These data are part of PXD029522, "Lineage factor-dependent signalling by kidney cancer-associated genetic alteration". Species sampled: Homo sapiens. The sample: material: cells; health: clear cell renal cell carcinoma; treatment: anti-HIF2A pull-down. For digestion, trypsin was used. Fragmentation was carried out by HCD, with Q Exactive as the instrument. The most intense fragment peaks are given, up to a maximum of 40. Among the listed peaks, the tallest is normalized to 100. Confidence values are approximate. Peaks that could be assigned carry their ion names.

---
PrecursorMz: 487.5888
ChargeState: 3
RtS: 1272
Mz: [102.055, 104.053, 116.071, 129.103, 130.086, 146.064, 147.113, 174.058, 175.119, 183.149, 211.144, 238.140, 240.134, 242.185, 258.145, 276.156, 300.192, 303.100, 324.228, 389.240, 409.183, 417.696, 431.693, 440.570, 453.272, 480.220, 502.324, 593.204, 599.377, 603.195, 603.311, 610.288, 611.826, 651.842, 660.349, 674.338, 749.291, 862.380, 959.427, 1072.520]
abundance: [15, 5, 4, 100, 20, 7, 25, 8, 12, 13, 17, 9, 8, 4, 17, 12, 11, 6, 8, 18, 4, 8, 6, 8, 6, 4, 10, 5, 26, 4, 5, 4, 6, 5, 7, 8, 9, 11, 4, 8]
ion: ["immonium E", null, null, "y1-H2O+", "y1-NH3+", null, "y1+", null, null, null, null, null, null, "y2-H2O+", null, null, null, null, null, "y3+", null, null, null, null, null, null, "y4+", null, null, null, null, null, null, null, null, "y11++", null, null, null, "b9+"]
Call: LEFPLDEDLELK, leaning, 65% / LEFPLDEDLLEK, doubtful, 20%
The order of two neighbouring residues is in doubt.